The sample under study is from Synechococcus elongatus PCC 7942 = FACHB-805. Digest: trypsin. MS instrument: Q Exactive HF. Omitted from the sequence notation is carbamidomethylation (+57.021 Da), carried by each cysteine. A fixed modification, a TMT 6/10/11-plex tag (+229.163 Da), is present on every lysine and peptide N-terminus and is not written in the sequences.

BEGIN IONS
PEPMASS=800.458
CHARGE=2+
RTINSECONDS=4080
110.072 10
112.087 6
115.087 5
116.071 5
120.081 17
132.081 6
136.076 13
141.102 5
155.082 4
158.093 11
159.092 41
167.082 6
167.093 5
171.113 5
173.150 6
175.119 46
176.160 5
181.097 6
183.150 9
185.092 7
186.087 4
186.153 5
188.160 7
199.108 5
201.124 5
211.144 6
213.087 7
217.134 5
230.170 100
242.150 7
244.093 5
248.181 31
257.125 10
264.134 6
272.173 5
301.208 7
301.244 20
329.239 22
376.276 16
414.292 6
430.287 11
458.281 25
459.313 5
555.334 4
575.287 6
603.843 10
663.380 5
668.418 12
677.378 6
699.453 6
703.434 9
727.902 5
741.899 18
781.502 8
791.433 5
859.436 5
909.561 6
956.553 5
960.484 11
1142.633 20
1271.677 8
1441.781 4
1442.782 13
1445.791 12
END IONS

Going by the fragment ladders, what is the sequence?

The neutral mass of the precursor (m/z 800.458, 2+) is 1598.901 Da.

y series, C-terminal end first, starting from the mass of water plus a proton (19.018):
y1 175.119: +156.101 = R
y? 1142.633: +967.514 = a gap that this step does not resolve
y? 1271.677: +129.044 = E
What is left from the last y ion to MH+: 328.23 = V with the terminal +229.16

The b series goes from the N-terminus, and its starting value is a proton (1.007):
b1 329.239: +328.232 = V with the terminal +229.16
b2 458.281: +129.042 = E
b3 555.334: +97.053 = P
b4 668.418: +113.084 = L/I
b5 781.502: +113.084 = L/I
b6 909.561: +128.059 = Q

The complement of y 175.119 lies 516.24 from b 909.561: a gap that this step does not resolve

These steps get as far as VEPLLQ<516.24>R, leaving the gaps open. Each L may be isoleucine.

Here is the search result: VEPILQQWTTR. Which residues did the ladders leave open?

516.24 = QWTT (calculated 516.233)
The whole peptide comes to 1598.898 Da, against 1598.901 measured.

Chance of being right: 0.99
Identified fragments:
- imm. R-NH3, 112.087
- y1-NH3, 158.093
- imm. W, 159.092
- y1, 175.119
- cleaved tag, 230.170
- a1, 301.244
- b1, 329.239
- a2, 430.287
- b2, 458.281
- b3, 555.334
- b4, 668.418
- b5, 781.502
- b6, 909.561
- y9, 1142.633
- y10, 1271.677